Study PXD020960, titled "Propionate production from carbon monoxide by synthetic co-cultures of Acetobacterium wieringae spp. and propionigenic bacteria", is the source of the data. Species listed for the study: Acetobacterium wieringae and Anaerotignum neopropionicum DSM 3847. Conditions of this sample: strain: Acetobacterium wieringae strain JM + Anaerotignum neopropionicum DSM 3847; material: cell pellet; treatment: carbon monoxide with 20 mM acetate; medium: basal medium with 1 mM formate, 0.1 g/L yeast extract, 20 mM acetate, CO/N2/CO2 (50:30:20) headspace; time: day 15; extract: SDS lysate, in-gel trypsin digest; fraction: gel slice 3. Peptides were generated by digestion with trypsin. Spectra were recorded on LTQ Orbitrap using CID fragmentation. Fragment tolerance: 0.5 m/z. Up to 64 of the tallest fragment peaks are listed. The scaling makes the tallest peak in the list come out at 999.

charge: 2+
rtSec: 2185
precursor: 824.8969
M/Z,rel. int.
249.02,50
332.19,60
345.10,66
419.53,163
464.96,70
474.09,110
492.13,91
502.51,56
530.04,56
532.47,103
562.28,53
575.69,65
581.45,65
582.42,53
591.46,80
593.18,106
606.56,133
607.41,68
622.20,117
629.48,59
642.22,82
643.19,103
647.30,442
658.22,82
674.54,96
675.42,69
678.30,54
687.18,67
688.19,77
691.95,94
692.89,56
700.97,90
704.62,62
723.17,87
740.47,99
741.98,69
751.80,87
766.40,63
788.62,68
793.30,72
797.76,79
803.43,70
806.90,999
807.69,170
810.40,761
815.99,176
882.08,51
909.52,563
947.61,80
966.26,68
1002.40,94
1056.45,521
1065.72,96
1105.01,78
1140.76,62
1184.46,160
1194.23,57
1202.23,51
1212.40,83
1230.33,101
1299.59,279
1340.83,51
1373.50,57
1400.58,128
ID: FTTDQFVYDINGTK
Certainty: 99%
Not ruled out: none close
PTMs: none; Elemental formula: C75H109N17O25; Theoretical neutral mass: 1647.7781 Da; Backbone bonds with an ion: 9 of 13; Precursor neutral mass: 1647.779 Da
Annotated peaks:
b2 249.02
b3-H2O 332.19
y5 532.47
b5 593.18
y6 647.30
y12-H2O++ 691.95
y12++ 700.97
b6-NH3 723.17
b6 740.47
y7-NH3 793.30
y7 810.40
precursor-H2O++ 815.99
y8 909.52
b8 1002.40
y9 1056.45
y10 1184.46
b10-H2O 1212.40
b10 1230.33
y11 1299.59
y12 1400.58